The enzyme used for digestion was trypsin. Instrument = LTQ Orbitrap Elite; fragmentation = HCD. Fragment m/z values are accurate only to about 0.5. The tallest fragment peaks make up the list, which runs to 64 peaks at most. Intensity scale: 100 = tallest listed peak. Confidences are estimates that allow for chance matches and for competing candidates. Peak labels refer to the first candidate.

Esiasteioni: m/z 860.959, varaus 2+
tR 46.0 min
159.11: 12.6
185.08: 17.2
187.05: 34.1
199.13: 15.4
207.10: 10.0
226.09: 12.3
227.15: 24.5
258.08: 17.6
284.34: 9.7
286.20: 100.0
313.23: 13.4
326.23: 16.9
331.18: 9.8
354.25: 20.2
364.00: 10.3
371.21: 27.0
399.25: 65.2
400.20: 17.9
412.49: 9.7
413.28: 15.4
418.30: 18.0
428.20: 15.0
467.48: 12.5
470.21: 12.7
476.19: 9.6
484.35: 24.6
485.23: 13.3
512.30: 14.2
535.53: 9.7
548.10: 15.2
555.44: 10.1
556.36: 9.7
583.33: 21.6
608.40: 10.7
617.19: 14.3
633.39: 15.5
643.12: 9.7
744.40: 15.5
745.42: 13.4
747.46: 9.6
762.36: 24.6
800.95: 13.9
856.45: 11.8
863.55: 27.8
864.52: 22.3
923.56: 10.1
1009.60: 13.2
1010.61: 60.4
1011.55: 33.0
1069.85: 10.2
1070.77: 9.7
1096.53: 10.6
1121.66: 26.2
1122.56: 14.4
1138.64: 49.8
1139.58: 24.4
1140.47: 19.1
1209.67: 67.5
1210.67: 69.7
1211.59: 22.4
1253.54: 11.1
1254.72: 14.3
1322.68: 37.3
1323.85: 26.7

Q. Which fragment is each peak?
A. 331.18 (y(3)), 418.30 (y(4)), 633.39 (y(6)), 762.36 (y(7)), 863.55 (y(8)), 1010.61 (y(9)), 1138.64 (y(10)), 1209.67 (y(11)), 1322.68 (y(12)), 187.05 (b(2)), 286.20 (b(3)), 399.25 (b(4)), 512.30 (b(5)), 583.33 (b(6)), 313.23 (y(3)-H2O), 744.40 (y(7)-H2O), 159.11 (a(2)), 258.08 (a(3)), 371.21 (a(4)), 484.35 (a(5)), 555.44 (a(6)), 400.20 (b(4) M+1), 1011.55 (y(9) M+1), 1139.58 (y(10) M+1), 1323.85 (y(12) M+1)

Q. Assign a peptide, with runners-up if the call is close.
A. GEVLLAQFTENTSAIK, near certain

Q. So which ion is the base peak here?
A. It is b(3) at m/z 286.20: the first 3 residues (GEV), charge 1+.